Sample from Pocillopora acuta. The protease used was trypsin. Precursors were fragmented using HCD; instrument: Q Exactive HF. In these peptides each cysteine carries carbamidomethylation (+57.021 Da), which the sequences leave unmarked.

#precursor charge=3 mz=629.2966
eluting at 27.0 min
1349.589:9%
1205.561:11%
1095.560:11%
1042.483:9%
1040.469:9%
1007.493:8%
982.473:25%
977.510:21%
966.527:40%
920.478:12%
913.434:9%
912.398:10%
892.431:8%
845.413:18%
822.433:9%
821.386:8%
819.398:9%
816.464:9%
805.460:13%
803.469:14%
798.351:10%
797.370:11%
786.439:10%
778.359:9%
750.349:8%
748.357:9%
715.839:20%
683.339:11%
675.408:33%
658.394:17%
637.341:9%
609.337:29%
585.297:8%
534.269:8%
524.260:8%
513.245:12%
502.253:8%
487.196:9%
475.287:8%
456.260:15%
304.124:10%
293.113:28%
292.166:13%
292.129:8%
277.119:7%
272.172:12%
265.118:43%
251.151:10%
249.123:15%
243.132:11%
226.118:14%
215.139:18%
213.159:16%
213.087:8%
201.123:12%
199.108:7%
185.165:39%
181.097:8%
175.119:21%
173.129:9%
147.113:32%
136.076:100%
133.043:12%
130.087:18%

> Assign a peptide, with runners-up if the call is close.
1. YKPAGNM[Oxidation]MGDFAQNVVK (85%)

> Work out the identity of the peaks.
y1 147.113, y3++ 173.129, y6 658.394, y7 805.460, y8 920.478, y9 977.510, b2 292.166, b7 778.359, y1-NH3 130.087, internal PAG 226.118, internal PAGNM[Oxidation] 487.196, imm. Y 136.076
Probable co-eluting peptide: RGYFICDQPYEPPSR (3+), giving y1 175.119, y4 456.260, b4 524.260, y5 585.297, y7 845.413, b8 1040.469